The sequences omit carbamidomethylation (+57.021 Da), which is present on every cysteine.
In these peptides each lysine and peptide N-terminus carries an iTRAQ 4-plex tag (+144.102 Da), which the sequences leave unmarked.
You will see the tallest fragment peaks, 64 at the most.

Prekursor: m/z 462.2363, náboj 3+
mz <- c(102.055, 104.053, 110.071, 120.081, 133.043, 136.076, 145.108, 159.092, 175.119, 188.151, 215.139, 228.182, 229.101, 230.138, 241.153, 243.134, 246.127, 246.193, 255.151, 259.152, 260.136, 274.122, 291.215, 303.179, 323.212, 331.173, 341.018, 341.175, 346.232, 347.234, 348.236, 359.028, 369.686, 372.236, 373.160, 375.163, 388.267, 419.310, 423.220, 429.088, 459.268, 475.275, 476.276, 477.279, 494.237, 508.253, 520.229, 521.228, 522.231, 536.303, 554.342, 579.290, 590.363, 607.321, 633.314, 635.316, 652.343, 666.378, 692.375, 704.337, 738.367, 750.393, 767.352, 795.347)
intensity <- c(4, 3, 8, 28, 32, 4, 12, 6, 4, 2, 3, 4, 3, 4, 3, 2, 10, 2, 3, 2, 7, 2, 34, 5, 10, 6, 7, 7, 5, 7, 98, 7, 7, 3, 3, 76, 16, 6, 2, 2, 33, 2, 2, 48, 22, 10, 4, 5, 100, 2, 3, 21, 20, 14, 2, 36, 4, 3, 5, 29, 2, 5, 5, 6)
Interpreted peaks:
mz,ion
291.215,y1+ +K
348.236,y2+ +G
477.279,y3+ +E
590.363,y4+ +L
750.393,y5+ +C
260.136,b1+ +D
375.163,b2+ +D
522.231,b3+ +F
635.316,b4+ +L
795.347,b5+ +C
459.268,y3-H2O+
230.138,y3-H2O++
494.237,a3+
607.321,a4+
767.352,a5+
215.139,internal LE-CO
243.134,internal LE
246.127,internal LC-CO
274.122,internal LC
102.055,imm. E
120.081,imm. F
133.043,imm. C(cam)
145.108,tag ion
Possible peptides: {"DDFLCLEGK": 0.99}
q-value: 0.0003
Protein match: Plasma membrane calcium-transporting ATPase 4 (Atp2b4, Q6Q477)
Protein positions: 718-726
Organism: Mus musculus
Measured neutral mass: 1383.687 Da
Order not shown by the fragments: none

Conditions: Source species: Mus musculus. Sample conditions: material: sperm; itraq mix: Cmtm4 knockout and wild type. Enzyme: trypsin. Acquisition was done on Q Exactive.